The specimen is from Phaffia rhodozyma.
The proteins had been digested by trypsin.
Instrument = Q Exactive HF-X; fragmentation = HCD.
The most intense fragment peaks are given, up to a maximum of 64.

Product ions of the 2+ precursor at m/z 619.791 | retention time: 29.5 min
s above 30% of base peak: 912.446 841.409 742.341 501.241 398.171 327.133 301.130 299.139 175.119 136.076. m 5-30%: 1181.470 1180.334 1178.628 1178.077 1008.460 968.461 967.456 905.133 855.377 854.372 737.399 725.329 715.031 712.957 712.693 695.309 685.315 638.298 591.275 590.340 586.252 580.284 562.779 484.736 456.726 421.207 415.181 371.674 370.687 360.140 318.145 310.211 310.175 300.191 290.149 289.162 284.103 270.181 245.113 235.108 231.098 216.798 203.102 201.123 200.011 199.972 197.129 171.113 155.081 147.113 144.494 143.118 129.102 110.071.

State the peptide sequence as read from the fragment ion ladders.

Converting the precursor at m/z 619.791 (2+) to neutral mass gives 1237.567 Da.

y fragments, read from the C-terminus, starting with one water and one proton (19.018):
y1 175.119: +156.101 = R
y 586.252: +411.133 = an unresolved gap
y 685.315: +99.063 = V
y 742.341: +57.026 = G
y 841.409: +99.068 = V
y 912.446: +71.037 = A
Step from the last y ion to MH+: 326.13 = tentatively Y + Y

For the b series, read from the N-terminus and start from a proton (1.007):
b2 327.133: +326.126 = tentatively Y + Y
b3 398.171: +71.038 = A

What the steps support is <326.126>AVGV<411.133>R; they leave the rest open.

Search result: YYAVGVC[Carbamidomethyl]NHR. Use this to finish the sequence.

326.126 Da is YY, whose residues add up to 326.127.
411.133 Da is C[Carbamidomethyl]NH, whose residues add up to 411.132.
Total: 1237.566 Da calculated, 1237.567 Da from the precursor.

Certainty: 99%
Peak annotations: {"immonium H": 110.071, "immonium Y": 136.076, "int. AV-CO": 143.118, "int. AV": 171.113, "y(1)": 175.119, "int. YA": 235.108, "a(2)": 299.139, "b(2)": 327.133, "y(6)(2+)": 371.674, "b(3)": 398.171, "y(7)(2+)": 421.207, "y(8)(2+)": 456.726, "y(4)": 586.252, "y(5)": 685.315, "y(6)": 742.341, "y(7)": 841.409, "y(8)": 912.446}